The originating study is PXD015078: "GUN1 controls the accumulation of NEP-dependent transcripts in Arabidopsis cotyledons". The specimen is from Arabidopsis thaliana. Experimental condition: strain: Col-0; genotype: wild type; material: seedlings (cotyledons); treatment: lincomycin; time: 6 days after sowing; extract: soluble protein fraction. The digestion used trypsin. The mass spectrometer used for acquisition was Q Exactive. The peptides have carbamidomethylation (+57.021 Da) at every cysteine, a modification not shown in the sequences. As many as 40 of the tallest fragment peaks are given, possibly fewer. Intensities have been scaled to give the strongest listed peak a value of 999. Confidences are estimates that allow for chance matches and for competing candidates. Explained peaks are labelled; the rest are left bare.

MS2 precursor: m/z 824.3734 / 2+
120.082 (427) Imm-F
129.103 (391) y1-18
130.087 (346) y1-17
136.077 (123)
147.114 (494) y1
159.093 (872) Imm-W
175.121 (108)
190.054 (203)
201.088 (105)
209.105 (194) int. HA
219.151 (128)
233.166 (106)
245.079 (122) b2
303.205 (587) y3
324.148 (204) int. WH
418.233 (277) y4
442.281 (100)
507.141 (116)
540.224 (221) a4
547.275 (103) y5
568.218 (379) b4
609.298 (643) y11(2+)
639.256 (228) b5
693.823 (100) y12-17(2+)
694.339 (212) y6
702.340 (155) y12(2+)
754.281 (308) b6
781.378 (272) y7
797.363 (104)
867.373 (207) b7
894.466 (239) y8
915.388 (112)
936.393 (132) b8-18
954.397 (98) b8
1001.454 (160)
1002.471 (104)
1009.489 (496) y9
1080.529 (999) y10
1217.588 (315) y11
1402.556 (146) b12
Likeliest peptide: DEWHADLSFEDGVK (confident)
Modified residues: none | Theoretical neutral mass: 1646.7213 Da | Intensity explained: 86% | Backbone bonds with an ion: 12 of 13 | Order not fixed by the main ion series: D1-E2